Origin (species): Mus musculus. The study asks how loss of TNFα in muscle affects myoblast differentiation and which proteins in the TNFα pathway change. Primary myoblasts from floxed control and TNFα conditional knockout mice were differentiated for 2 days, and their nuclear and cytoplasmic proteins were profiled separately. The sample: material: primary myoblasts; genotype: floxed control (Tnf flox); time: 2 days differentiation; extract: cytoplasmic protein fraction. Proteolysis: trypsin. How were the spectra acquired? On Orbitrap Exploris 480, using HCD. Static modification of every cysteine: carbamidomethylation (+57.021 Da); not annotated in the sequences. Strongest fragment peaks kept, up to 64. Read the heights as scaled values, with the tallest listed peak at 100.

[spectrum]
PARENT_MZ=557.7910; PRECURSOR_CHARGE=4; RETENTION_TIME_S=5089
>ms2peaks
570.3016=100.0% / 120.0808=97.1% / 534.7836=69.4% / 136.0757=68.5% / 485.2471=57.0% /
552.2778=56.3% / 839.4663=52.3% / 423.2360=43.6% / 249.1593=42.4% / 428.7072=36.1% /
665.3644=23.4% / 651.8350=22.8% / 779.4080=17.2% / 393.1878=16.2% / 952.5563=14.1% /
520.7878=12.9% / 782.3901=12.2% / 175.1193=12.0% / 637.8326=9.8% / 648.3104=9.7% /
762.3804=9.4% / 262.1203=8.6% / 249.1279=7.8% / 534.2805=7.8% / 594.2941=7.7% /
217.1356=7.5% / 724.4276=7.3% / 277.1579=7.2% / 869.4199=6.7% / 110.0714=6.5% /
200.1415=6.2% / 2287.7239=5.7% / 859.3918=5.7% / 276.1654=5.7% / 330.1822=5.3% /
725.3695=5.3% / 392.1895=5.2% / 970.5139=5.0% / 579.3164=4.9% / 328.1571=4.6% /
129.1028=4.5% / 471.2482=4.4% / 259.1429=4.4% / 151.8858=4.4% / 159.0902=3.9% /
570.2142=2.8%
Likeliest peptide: RNDYVHALVAYFNIEFTR
Confidence: 90%
Modified residues: none | Elemental formula: C103H150N28O28 | Theoretical neutral mass: 2227.1174 Da | Intensity explained: 73% | Cleavages seen: 13 of 17 | Protein's organism: Mus musculus | Order not fixed by the main ion series: R1-V5
Assignments:
ion	m/z
y1	175.1193
y2	276.1654
y3	423.2360
y4	552.2778
y5	665.3644
y6	779.4080
b5	648.3104
b6(2+)	393.1878
b7(2+)	428.7072
b8(2+)	485.2471
b9(2+)	534.7836
b10(2+)	570.3016
b11(2+)	651.8350
b12(2+)	725.3695
b13(2+)	782.3901
y2-NH3	259.1429
y6-NH3	762.3804
internal FN	262.1203
imm. H	110.0714
imm. F	120.0808
imm. Y	136.0757